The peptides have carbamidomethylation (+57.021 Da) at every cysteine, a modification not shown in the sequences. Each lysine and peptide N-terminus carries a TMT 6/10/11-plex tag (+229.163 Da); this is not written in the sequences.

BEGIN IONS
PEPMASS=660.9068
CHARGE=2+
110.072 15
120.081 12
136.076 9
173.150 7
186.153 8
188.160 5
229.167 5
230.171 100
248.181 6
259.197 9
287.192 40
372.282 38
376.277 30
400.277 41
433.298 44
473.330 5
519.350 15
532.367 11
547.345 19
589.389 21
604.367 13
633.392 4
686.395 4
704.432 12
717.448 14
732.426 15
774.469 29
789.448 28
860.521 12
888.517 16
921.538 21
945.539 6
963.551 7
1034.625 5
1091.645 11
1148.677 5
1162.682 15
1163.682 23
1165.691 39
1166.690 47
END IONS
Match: VAM(+15.99)LERK (0.99)
Formula: C52[13C]8H107N13[15N]2O15S; Monoisotopic mass: 1319.8001 Da; Error: -0.8 ppm; Intensity explained: 31%; Bond coverage: 2 of 6
Assigned peaks: 230.171: tag ion | 400.277: b2 | 372.282: a2 | 376.277: y1 | 921.538: y5 | 945.539: b6

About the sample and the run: The sample was obtained from Mus musculus. The sample: strain: C57BL/6J; material: pancreatic islets.